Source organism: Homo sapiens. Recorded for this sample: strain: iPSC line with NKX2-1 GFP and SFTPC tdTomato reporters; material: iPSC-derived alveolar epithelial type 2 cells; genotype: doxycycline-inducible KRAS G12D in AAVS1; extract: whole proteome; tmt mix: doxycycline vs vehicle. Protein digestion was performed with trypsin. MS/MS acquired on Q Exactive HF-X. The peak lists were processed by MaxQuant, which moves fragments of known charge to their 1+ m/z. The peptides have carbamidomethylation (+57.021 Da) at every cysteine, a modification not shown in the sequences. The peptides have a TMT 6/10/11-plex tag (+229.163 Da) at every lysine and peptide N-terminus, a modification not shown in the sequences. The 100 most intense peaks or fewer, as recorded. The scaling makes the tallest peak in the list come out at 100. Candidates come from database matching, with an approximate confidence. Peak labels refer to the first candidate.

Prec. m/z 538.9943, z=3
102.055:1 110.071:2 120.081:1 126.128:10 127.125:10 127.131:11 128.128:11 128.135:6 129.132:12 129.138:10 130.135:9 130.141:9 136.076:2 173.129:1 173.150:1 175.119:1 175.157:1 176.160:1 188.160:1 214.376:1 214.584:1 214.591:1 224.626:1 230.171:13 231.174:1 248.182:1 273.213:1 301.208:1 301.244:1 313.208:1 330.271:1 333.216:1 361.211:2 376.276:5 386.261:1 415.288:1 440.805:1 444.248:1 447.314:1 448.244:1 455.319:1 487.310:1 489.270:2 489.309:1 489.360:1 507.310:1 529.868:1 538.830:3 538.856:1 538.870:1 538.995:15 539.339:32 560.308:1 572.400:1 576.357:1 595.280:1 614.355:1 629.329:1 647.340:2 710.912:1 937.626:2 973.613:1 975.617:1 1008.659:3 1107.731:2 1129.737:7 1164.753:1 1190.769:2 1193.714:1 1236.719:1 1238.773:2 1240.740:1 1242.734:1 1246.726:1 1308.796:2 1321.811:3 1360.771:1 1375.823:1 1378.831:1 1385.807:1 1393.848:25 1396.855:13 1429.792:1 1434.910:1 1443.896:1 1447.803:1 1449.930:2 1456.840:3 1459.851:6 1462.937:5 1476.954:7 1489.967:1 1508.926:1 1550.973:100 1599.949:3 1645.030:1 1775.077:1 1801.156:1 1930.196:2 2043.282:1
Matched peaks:
538.995 → precursor 3+
230.171 → cleaved tag
129.132 → tag reporter
127.131 → tag reporter
128.128 → tag reporter
126.128 → tag reporter
127.125 → tag reporter
129.138 → tag reporter
130.141 → tag reporter
130.135 → tag reporter
128.135 → tag reporter
376.276 → y_1
1008.659 → y_5
1190.769 → y_7-CH4SO
361.211 → b_1
1107.731 → y_6
937.626 → y_4
120.081 → immonium F
231.174 → cleaved tag 13C
333.216 → a_1
444.248 → b_2-CH4SO
614.355 → b_4-CH4SO
440.805 → y_3 2+
Top candidate: MM[Oxidation]VAGFKK
Confidence in the match: 70%
Lower-ranked matches: M[Oxidation]MVAGFKK 20%
The fragments leave the site open.
Species: Homo sapiens
Precursor neutral mass: 1613.961 Da